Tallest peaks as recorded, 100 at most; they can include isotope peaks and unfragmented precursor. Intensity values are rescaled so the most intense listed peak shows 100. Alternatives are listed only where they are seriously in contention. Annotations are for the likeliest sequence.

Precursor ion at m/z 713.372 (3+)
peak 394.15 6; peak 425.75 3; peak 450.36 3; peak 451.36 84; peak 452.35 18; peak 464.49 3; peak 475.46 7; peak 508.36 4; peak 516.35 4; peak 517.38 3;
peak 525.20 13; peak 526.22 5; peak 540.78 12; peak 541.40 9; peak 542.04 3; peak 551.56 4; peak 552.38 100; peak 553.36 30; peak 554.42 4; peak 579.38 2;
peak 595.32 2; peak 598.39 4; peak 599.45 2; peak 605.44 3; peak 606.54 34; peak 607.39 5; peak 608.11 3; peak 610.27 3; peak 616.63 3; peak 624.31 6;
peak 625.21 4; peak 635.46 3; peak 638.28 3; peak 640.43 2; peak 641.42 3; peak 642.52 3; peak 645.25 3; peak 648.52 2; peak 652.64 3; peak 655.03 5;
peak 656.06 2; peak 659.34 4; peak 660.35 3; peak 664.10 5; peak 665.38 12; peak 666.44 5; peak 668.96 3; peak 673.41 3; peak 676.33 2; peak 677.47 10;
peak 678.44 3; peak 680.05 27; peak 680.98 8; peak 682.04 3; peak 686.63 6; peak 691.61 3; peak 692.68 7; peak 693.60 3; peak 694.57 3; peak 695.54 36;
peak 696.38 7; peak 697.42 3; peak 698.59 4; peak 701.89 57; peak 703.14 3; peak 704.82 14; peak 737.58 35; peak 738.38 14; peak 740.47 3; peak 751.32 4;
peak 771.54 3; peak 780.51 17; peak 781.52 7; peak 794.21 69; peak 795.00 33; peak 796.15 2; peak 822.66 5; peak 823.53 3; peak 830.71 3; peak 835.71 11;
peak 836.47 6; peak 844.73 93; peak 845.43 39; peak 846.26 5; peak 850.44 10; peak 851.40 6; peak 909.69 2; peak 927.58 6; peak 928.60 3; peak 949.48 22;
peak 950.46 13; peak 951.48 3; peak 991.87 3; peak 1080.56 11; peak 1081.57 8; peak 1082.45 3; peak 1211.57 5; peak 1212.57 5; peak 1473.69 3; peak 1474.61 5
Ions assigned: 451.36 y1 +K[+304.2071]; 552.38 y2 +T; 665.38 y3 +I; 780.51 y4 +D; 927.58 y5 +F; 595.32 y7^2 +MM; 579.38 b2 +[+304.2071]-NC[+57.0215]; 751.32 b4 +N[+0.9840]G; 850.44 b5 +V; 949.48 b6 +V; 1080.56 b7 +M; 540.78 b7^2; 1211.57 b8 +M; 606.54 b8^2; 680.05 b9^2 +F; 1473.69 b10 +D; 737.58 b10^2; 794.21 b11^2 +I; 844.73 b12^2 +T; 676.33 b3-H2O; 835.71 b12-H2O^2; 452.35 y1 isotope; 553.36 y2 isotope; 781.52 y4 isotope; 928.60 y5 isotope; 950.46 b6 isotope; 1081.57 b7 isotope
Suggested sequence: [+304.2071]-NC[+57.0215]N[+0.9840]GVVMMFDITK[+304.2071] (confidence 90%)
Mods: a TMTpro tag on the N-terminus, carbamidomethylation on C2, deamidation on N3 and a TMTpro tag on K13; Order not fixed by the main ion series: N1-C2, N3-G4

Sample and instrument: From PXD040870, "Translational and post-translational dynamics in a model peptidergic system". In terms of species, the sample is from Rattus norvegicus. Tissue lysed, trypsin digested, TMTpro 16-plex labelled and pooled; high pH reversed-phase fractionation (20 fractions) or TiO2/FeNTA phosphopeptide enrichment; nano-LC Orbitrap Fusion Lumos, SPS-MS3. Sample details: strain: Sprague Dawley; material: supraoptic nucleus (neuronal cell bodies); group: treatments mixed within TMT plex: control and 48 h water deprivation; fraction: 12. The digestion used trypsin. Instrument used: Orbitrap Fusion Lumos. Fragmentation used: CID. Fragment masses are of low resolution, good to about 0.5 m/z.